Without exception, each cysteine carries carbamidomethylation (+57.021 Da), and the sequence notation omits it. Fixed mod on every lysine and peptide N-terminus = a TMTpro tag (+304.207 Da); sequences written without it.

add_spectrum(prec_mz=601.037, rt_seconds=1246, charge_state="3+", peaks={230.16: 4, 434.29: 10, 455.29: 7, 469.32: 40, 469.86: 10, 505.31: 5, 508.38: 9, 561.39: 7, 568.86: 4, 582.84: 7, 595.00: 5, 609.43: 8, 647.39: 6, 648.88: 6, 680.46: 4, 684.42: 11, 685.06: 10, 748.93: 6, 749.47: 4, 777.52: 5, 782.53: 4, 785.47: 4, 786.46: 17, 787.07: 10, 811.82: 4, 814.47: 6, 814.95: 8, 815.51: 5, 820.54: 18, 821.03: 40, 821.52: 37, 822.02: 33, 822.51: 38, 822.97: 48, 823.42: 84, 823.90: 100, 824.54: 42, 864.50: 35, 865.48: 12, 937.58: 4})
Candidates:
#1 EAKPSATGK (prob. 0.99)
Molecular formula: C61[13C]21H140N14[15N]6O23 | Monoisotopic mass: 1800.0927 Da | Matched intensity: 22% | Bonds covered: 6 of 8 | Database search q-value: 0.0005 | Protein: G2/mitotic-specific cyclin-B1 (CCNB1, P14635) | Protein positions: 65-73
Peak annotations: 434.29 -> b1, 469.32 -> b3 2+, 505.31 -> b2, 508.38 -> y2, 561.39 -> b5 2+, 609.43 -> y3, 647.39 -> b7 2+, 648.88 -> y7 2+, 680.46 -> y4, 684.42 -> y8 2+, 749.47 -> y5-H2O, 864.50 -> y6, 865.48 -> y6 isotope, 937.58 -> b3

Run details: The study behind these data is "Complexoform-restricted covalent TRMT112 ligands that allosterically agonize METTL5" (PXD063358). Derived from Homo sapiens. Sample details: strain: Ramos; material: cells; extract: streptavidin enrichment of probe-labelled proteins (protein-directed ABPP); method: TMT multiplex, MS3, Orbitrap; multiplexed conditions: DMSO or competitors FWG-1A, FWG-1B, FWG-2A, FWG-2B (50 µM, 3 h) followed by alkyne probes FWG-3A, FWG-3B, FWG-4A, FWG-4B (10 µM, 1 h); fraction: 08. Peptides were generated by digestion with trypsin. Acquired with CID fragmentation. MS2 resolution: low (0.5 m/z tolerance).